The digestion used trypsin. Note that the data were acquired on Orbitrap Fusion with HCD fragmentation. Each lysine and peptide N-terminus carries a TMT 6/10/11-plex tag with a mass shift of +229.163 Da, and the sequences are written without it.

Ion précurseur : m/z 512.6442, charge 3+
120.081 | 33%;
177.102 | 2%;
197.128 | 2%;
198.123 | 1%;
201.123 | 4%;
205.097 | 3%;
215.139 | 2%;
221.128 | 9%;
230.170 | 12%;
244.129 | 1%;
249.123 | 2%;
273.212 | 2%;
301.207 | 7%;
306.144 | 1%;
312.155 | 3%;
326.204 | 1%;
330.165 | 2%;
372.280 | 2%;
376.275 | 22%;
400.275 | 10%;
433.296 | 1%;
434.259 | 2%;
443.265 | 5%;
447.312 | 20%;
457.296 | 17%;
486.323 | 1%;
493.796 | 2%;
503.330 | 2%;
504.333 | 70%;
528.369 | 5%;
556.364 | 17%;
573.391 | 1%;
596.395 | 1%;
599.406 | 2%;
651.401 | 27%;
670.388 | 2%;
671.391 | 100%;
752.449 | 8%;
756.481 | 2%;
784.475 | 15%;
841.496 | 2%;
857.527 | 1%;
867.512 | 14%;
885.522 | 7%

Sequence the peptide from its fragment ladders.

The uncharged mass of the precursor at m/z 512.6442 (3+) is 1534.911 Da.

We read the y series from the C-terminus, starting from water plus a proton (19.018):
y1 376.275: +357.257 = K(+229.16)
y2 447.312: +71.037 = A
y3 504.333: +57.021 = G
y4 651.401: +147.068 = F
y5 752.449: +101.048 = T
Interval from the last y ion to the full peptide (MH+): 783.47 = a gap of unknown composition

The b-ion series, read from the N-terminus, with a start of 1.007 (one proton):
b1 301.207: +300.200 = A with the terminal +229.16
b2 400.275: +99.068 = V
b3 457.296: +57.021 = G
b4 556.364: +99.068 = V
b5 671.391: +115.027 = D
b6 784.475: +113.084 = L/I
b7 885.522: +101.047 = T

The assignment is AVGVDITFGAK, and calculation gives its mass as 1534.912 Da. The steps do not tell L from I, so the letters chosen there are not shown by the ladders.

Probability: 0.99
What each peak is:
m/z 120.081: immonium F
m/z 177.102: int FG-CO
m/z 197.128: int IT-H2O
m/z 205.097: int FG
m/z 215.139: int IT
m/z 221.128: int TF-CO
m/z 230.170: intact tag
m/z 249.123: int TF
m/z 273.212: a1
m/z 301.207: b1
m/z 306.144: int TFG
m/z 312.155: int DIT-H2O
m/z 326.204: y4 2+
m/z 330.165: int DIT
m/z 372.280: a2
m/z 376.275: y1
m/z 400.275: b2
m/z 447.312: y2
m/z 457.296: b3
m/z 486.323: y3-H2O
m/z 504.333: y3
m/z 528.369: a4
m/z 556.364: b4
m/z 651.401: y4
m/z 671.391: b5
m/z 752.449: y5
m/z 756.481: a6
m/z 784.475: b6
m/z 857.527: a7
m/z 867.512: b7-H2O
m/z 885.522: b7